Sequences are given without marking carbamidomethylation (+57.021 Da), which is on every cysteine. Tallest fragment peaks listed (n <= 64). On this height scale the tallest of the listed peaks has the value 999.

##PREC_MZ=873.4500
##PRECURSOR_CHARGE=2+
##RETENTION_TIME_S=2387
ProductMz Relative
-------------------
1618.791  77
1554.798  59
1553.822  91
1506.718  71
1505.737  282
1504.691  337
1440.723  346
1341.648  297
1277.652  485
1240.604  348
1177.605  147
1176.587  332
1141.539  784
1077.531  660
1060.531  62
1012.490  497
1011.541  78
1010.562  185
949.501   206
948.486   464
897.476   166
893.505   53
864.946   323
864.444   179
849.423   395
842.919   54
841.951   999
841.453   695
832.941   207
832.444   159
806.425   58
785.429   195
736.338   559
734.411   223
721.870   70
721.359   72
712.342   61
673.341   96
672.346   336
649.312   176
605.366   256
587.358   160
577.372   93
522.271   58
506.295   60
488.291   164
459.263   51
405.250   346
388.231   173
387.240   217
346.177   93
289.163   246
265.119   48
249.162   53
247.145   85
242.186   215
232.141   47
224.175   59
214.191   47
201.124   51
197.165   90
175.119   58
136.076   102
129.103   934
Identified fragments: 175.119 [y1], 232.141 [y2], 289.163 [y3], 388.231 [y4], 649.312 [y6], 736.338 [y7], 849.423 [y8], 1012.490 [y9], 1141.539 [y10], 1240.604 [y11], 1341.648 [y12], 1504.691 [y13], 242.186 [b2], 405.250 [b3], 506.295 [b4], 605.366 [b5], 734.411 [b6], 897.476 [b7], 1010.562 [b8], 672.346 [y7-CH4SO], 785.429 [y8-CH4SO], 948.486 [y9-CH4SO], 1077.531 [y10-CH4SO], 1277.652 [y12-CH4SO], 224.175 [b2-H2O], 387.240 [b3-H2O], 488.291 [b4-H2O], 587.358 [b5-H2O], 1440.723 [b12-NH3], 214.191 [a2], 577.372 [a5], 841.453 [precursor-CH4SO²⁺], 864.444 [precursor-H2O²⁺], 864.946 [precursor-NH3²⁺], 201.124 [int. TV], 265.119 [int. YT], 136.076 [immonium Y], 841.951 [precursor-CH4SO²⁺ 13C]
Proposed sequence: KLYTVEYLSNM[Oxidation]VGGR (prob. 99%)
Molecular formula: C77H124N20O24S; Calculated mass: 1744.8818 Da; Share of listed intensity explained: 75%; Bonds covered: 12 of 14; Protein match: Bleomycin hydrolase (BLMH, Q13867); Organism: Homo sapiens; Observed mass: 1744.885 Da; Order taken from the database: K1-L2, N10-M11

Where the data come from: organism=Homo sapiens. Precursor fragmentation: HCD.